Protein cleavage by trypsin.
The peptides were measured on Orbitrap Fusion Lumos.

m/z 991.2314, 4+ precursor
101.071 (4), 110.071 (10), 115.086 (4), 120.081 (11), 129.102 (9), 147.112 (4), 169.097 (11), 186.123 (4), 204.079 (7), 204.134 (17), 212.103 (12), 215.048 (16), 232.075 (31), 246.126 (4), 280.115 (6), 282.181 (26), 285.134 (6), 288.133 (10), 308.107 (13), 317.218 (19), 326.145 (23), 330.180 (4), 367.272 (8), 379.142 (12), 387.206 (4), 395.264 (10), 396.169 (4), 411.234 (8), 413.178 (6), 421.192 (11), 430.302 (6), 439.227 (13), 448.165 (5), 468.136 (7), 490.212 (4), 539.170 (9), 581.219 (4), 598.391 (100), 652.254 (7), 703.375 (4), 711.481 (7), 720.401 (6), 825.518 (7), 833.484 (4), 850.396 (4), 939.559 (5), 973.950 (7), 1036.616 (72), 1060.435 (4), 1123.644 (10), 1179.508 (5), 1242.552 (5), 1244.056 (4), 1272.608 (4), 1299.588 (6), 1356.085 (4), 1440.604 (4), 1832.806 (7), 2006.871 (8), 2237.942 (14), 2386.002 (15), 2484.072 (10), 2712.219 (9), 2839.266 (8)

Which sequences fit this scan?
AC[Carbamidomethyl]FC[Carbamidomethyl]LLEGDKMDQADAQFHFVLNQSPNNIPALLGK - secure

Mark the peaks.
m/z 147.112: y1 +K
m/z 204.134: y2 +G
m/z 317.218: y3 +L
m/z 430.302: y4 +L
m/z 598.391: y6 +PA
m/z 711.481: y7 +I
m/z 825.518: y8 +N
m/z 939.559: y9 +N
m/z 1036.616: y10 +P
m/z 1123.644: y11 +S
m/z 232.075: b2 +AC[Carbamidomethyl]
m/z 379.142: b3 +F
m/z 539.170: b4 +C[Carbamidomethyl]
m/z 652.254: b5 +L
m/z 1440.604: b12
m/z 2237.942: b19
m/z 2484.072: b21 +FV
m/z 1242.552: b21^2
m/z 2839.266: b24 +LNQ
m/z 1272.608: b34^3
m/z 129.102: y1-H2O
m/z 186.123: y2-H2O
m/z 204.079: a2
m/z 169.097: internal PA
m/z 212.103: internal PN
m/z 282.181: internal IPA
m/z 285.134: internal FH
m/z 308.107: internal C[Carbamidomethyl]F
m/z 326.145: internal PNN
m/z 387.206: internal C[Carbamidomethyl]LL
m/z 395.264: internal IPAL
m/z 413.178: internal SPNN
m/z 421.192: internal FC[Carbamidomethyl]L
m/z 439.227: internal PNNI
m/z 468.136: internal C[Carbamidomethyl]FC[Carbamidomethyl]
m/z 581.219: internal C[Carbamidomethyl]FC[Carbamidomethyl]L
m/z 101.071: imm. Q
m/z 110.071: imm. H
m/z 120.081: imm. F